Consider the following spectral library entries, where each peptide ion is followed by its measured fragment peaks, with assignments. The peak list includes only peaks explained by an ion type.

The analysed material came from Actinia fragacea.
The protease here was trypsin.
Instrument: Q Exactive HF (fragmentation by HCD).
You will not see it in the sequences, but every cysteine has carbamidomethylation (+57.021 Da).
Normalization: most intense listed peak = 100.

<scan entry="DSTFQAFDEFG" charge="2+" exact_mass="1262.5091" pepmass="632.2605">
<mz>101.0708 102.0549 120.0804 175.0705 185.0549 191.1172 200.1021 203.0659 217.0806 219.1118 221.1277 223.1066 231.1114 235.1071 245.0754 249.1224 263.1013 276.1328 286.1017 304.1124 334.1377 347.1697 359.1682 374.1332 377.1803 392.1430 433.1697 448.2167 451.1808 462.1937 463.1810 650.2742</mz>
<ab>2.8 7.0 100.0 2.3 2.1 2.1 2.2 1.5 3.4 1.9 1.8 22.9 4.4 2.2 12.5 3.2 6.3 6.0 11.9 3.1 5.7 3.3 2.0 2.1 2.4 7.9 4.5 1.2 1.8 3.0 2.0 5.4</ab>
<assignment>"immonium Q" "immonium E" "immonium F" "a2" "b2-H2O" "int AF-CO" "int QA" "b2" "int DE-CO" "int AF" "int TF-CO" "y2" "int TF-H2O" "int FD-CO" "int DE" "int TF" "int FD" "int FQ" "b3-H2O" "b3" "y3-H2O" "int FQA" "int TFQ-H2O" "int FDE-H2O" "int TFQ" "int FDE" "b4-H2O" "int TFQA" "b4" "int QAFD" "int AFDE" "b6"</assignment>
</scan>
Confidence: 99%

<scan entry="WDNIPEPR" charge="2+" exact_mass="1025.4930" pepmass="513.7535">
<mz>159.0908 175.1181 255.1436 272.1703 302.1119 325.1851 399.1273 416.1536 498.2639 611.3469 725.3887 840.4155</mz>
<ab>57.0 17.0 13.5 64.9 20.4 67.8 16.2 20.2 100.0 9.9 33.2 34.4</ab>
<assignment>"immonium W" "y1" "y2-NH3" "y2" "b2" "int NIP" "b3-NH3" "b3" "y4" "y5" "y6" "y7"</assignment>
</scan>
Confidence: 99%

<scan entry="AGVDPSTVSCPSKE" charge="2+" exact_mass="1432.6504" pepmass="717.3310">
<mz>101.0713 129.0662 200.1394 228.1345 272.1240 276.1543 286.1385 300.1179 313.1869 343.1612 440.2134 460.2401 546.2548 707.2997 806.3619 907.4194 994.4474 1091.5015 1206.5247</mz>
<ab>32.4 27.6 20.9 59.6 40.6 17.1 12.2 12.4 32.6 65.5 28.0 57.1 37.0 40.3 18.2 22.1 31.0 100.0 22.1</ab>
<assignment>"a2" "b2" "a3" "b3" "int GVD" "y2" "int PST" "int DPS" "int PSK" "b4" "b5" "y4" "y10++" "y6" "y7" "y8" "y9" "y10" "y11"</assignment>
</scan>
Confidence: 99%

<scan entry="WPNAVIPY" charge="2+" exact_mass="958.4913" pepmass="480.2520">
<mz>136.0752 159.0908 171.1122 182.0808 211.1432 212.1021 256.1434 279.1325 283.1387 285.1547 382.2062 398.1801 441.2228 452.1904 469.2165 495.2902 540.2901 551.2582 568.2850 653.3715 664.3412 681.3671</mz>
<ab>4.8 7.0 2.4 2.6 2.3 7.1 3.3 100.0 28.7 3.6 29.8 5.6 4.3 5.6 11.0 9.1 13.7 3.7 18.7 7.9 2.0 8.6</ab>
<assignment>"immonium Y" "immonium W" "int AV" "y1" "int IP" "int PN" "a2" "y2" "int PNA" "int NAV" "int PNAV" "b3" "a4" "b4-NH3" "b4" "int PNAVI" "a5" "b5-NH3" "b5" "a6" "b6-NH3" "b6"</assignment>
</scan>
Confidence: 98%